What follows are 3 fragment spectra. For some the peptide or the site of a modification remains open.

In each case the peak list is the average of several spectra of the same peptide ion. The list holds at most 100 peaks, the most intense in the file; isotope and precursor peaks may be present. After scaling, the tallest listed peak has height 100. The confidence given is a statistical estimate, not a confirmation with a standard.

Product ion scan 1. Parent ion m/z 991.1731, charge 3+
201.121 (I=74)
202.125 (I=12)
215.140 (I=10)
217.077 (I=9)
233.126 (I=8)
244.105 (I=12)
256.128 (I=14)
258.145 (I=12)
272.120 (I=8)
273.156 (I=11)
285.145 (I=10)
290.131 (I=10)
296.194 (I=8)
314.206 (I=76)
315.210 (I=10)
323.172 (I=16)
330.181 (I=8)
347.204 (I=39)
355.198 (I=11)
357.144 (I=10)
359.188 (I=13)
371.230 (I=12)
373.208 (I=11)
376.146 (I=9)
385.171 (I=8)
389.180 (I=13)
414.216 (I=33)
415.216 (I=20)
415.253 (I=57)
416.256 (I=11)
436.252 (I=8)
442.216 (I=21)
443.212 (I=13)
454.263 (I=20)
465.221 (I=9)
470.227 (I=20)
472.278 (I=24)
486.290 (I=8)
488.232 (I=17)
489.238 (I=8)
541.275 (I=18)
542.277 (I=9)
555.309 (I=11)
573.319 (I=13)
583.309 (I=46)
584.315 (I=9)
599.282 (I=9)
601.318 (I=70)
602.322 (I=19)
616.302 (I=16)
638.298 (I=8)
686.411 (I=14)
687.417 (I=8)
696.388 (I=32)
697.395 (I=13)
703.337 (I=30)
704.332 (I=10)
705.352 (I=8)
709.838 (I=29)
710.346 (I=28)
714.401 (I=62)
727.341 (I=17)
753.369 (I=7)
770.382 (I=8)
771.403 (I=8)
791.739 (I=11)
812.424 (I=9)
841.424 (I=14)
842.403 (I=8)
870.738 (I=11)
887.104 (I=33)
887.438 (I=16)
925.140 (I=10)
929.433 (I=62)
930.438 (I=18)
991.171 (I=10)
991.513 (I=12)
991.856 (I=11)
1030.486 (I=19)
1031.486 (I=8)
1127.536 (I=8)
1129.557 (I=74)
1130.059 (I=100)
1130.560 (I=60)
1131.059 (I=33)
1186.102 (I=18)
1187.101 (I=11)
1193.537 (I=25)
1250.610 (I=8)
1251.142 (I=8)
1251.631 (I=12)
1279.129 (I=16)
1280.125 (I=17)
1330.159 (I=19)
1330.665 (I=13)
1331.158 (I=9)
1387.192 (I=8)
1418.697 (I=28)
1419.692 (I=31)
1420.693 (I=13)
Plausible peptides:
1. SIITGELPTGWVDALPKYTPESPGDATR (confidence 99%)
Marked peaks:
201.121 b2
202.125 b2 isotope
215.140 int IT
217.077 int ES
244.105 int GW
256.128 int PTG
296.194 b3-18
314.206 b3
315.210 b3 isotope
330.181 y3-17
347.204 y3
357.144 int SPGD
415.253 b4
416.256 b4 isotope
454.263 b5-18
465.221 y9^2+
472.278 b5
541.275 int PTGWV
542.277 int PTGWV isotope
573.319 a6
583.309 b6-18
584.315 b6-18 isotope
599.282 y6-17
601.318 b6
602.322 b6 isotope
616.302 y6
686.411 a7
687.417 a7 isotope
696.388 b7-18
697.395 b7-18 isotope
703.337 y7
704.332 y7 isotope
709.838 y13^2+
710.346 y13^2+ isotope
714.401 b7
929.433 y9
930.438 y9 isotope
991.171 precursor^3+
991.513 precursor^3+ isotope
991.856 precursor^3+ 2nd isotope
1030.486 y10
1031.486 y10 isotope
1129.557 y21^2+
1130.059 y21^2+ isotope
1130.560 y21^2+ 2nd isotope
1131.059 y21^2+ 3rd isotope
1186.102 y22^2+
1193.537 y11
1250.610 y23^2+
1279.129 y24^2+
1418.697 y13
1419.692 y13 isotope
1420.693 y13 2nd isotope

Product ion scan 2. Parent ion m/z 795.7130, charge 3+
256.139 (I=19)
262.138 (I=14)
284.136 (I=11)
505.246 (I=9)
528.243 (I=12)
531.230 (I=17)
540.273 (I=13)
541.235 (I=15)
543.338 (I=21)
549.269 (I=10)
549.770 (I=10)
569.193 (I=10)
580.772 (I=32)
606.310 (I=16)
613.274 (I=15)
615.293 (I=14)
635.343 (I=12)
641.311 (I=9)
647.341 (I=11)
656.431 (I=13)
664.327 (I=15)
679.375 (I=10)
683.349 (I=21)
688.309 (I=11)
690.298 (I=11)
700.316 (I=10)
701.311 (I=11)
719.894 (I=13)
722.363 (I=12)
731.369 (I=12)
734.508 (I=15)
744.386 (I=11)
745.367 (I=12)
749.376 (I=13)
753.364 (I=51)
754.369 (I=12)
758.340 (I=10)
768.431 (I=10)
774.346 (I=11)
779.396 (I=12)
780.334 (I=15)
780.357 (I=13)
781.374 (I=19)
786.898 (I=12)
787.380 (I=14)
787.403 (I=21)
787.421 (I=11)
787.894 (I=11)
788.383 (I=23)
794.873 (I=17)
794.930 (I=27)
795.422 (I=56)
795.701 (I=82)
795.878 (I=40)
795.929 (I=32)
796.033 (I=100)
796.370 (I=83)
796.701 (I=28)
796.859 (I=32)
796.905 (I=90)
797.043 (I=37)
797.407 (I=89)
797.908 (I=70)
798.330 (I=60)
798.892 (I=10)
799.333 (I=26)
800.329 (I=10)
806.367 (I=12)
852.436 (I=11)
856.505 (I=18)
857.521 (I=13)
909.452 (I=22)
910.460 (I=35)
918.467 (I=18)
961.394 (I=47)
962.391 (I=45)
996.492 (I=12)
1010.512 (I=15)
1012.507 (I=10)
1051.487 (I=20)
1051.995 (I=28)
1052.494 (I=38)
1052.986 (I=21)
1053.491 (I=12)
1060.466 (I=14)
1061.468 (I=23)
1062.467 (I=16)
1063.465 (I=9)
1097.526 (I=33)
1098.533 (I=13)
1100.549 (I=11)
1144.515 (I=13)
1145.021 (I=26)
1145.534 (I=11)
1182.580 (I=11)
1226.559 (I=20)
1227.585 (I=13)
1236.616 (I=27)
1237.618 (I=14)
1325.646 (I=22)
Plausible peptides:
1. PWGEAGAEYVVESTGVFTDKDK (confidence 99%)
Marked peaks:
256.139 a2
262.138 y2
284.136 b2
505.246 y4
540.273 y10-18^2+
541.235 b5
549.269 y10^2+
549.770 y10^2+ isotope
606.310 y5
753.364 y6
754.369 y6 isotope
780.334 b8-18
795.701 precursor^3+
796.033 precursor^3+ isotope
796.370 precursor^3+ 2nd isotope
796.701 precursor^3+ 3rd isotope
798.330 b8
799.333 b8 isotope
800.329 b8 2nd isotope
852.436 y7
909.452 y8
961.394 b9
962.391 b9 isotope
1010.512 y9
1051.487 y20^2+
1051.995 y20^2+ isotope
1052.494 y20^2+ 2nd isotope
1052.986 y20^2+ 3rd isotope
1060.466 b10
1097.526 y10
1098.533 y10 isotope
1144.515 y21^2+
1145.021 y21^2+ isotope
1145.534 y21^2+ 2nd isotope
1226.559 y11
1325.646 y12

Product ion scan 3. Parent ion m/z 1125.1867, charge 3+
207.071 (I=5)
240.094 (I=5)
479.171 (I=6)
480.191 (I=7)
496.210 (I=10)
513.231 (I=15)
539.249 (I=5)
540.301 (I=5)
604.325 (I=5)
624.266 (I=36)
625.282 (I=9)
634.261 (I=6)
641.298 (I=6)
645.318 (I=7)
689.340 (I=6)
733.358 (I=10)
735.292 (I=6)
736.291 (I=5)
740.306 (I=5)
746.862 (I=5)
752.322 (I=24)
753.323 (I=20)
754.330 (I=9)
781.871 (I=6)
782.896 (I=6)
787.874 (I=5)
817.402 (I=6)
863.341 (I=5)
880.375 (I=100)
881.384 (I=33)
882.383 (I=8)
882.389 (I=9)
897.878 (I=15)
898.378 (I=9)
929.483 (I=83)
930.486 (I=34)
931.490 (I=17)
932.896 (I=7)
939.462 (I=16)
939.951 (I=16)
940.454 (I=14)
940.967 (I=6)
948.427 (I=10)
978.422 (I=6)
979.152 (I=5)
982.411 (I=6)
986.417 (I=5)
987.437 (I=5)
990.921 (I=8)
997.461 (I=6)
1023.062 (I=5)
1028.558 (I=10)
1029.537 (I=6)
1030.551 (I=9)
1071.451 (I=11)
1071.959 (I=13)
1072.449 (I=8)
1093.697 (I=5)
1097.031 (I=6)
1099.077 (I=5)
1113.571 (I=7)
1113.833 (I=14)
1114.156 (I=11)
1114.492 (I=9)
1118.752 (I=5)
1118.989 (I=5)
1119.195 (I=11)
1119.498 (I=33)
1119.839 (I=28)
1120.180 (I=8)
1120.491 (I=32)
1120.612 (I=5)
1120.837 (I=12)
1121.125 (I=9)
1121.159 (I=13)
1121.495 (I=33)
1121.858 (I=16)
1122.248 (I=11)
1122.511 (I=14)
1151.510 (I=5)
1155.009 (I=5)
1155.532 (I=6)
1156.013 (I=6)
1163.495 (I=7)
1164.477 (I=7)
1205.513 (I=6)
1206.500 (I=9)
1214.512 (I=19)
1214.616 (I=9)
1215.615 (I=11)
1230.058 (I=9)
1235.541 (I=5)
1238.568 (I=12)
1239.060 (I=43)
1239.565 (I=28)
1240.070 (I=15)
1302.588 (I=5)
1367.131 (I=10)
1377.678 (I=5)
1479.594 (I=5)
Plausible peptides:
1. QQQQQQ[+0.9840]QPADAEDPFAANYGEVPVEEIQSK (confidence 65%)
2. QQQQQQQ[+0.9840]PADAEDPFAANYGEVPVEEIQSK (confidence 15%)
3. QQQQQQQPADAEDPFAAN[+0.9840]YGEVPVEEIQSK (confidence 10%)
Marked peaks under the best match:
240.094 b2-17
496.210 b4-17
513.231 b4
604.325 y5
624.266 b5-17
641.298 b5
689.340 y12^2+
733.358 y6
752.322 b6-18
753.323 b6-18 isotope
754.330 b6-18 2nd isotope
781.871 y14^2+
817.402 y15^2+
880.375 b7-18
881.384 b7-18 isotope
882.383 b7-18 2nd isotope
882.389 b7-18 2nd isotope
929.483 y8
930.486 y8 isotope
931.490 y8 2nd isotope
939.462 y17^2+
939.951 y17^2+ isotope
940.454 y17^2+ 2nd isotope
940.967 y17^2+ 3rd isotope
978.422 b8-17
1028.558 y9
1097.031 y20^2+
1119.195 precursor-18^3+
1119.498 precursor-17^3+
1119.839 precursor-17^3+ isotope
1120.180 precursor-17^3+ 2nd isotope
1163.495 b10-18
1164.477 b10-17
1214.616 y11
1215.615 y11 isotope
1230.058 y23-17^2+
1235.541 b11-17
1238.568 y23^2+
1302.588 y24^2+
1367.131 y25^2+
1377.678 y12
1479.594 b13-17

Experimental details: In terms of species, the sample is from Zea mays. Fragmentation used: CID.